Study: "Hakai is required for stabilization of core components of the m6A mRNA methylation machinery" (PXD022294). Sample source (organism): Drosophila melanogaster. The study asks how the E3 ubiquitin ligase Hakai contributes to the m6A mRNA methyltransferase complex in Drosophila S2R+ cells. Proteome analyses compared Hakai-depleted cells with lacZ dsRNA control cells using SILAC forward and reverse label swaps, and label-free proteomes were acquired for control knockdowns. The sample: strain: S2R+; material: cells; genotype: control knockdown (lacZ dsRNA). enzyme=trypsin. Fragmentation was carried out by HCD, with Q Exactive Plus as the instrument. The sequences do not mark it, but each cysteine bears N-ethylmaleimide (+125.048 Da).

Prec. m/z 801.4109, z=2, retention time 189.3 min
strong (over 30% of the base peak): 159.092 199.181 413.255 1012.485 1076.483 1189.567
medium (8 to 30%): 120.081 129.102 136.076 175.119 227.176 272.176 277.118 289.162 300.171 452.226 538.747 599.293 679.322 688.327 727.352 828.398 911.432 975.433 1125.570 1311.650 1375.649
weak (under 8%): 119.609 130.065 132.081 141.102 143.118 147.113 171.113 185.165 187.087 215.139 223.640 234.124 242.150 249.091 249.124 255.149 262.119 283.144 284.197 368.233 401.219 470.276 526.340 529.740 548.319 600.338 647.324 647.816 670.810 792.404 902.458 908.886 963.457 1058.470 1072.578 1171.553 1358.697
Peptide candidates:
1) LLWLTM[Oxidation]TQFYNR, confident
Modified residues: oxidation on M6
Precursor mass error: +0.0 ppm
Cleavages seen: 10 of 11
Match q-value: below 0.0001
Protein: Lysophosphatidylcholine acyltransferase (LPCAT, Q0KHU5)
Position in protein: 281-292
Taxon: Drosophila melanogaster
Neutral mass: 1600.807 Da
Stretches of unproven order: none
What each peak is: {"Imm-F": 120.081, "Imm-Y": 136.076, "Imm-W": 159.092, "y1": 175.119, "a2": 199.181, "LT internal": 215.139, "b2": 227.176, "TM[Oxidation] internal": 249.091, "LW-CO internal": 272.176, "y2": 289.162, "LW internal": 300.171, "WLT internal": 401.219, "b3": 413.255, "y3": 452.226, "b4": 526.340, "y8-H2O²⁺": 529.740, "y8²⁺": 538.747, "y4": 599.293, "y10-H2O²⁺": 679.322, "y10²⁺": 688.327, "y5": 727.352, "precursor-H2O²⁺": 792.404, "y6": 828.398, "y7-CH4SO": 911.432, "y7": 975.433, "y8-CH4SO": 1012.485, "y8-H2O": 1058.470, "y8": 1076.483, "y9-CH4SO": 1125.570, "y9-H2O": 1171.553, "y9": 1189.567, "y10-CH4SO": 1311.650, "y10": 1375.649}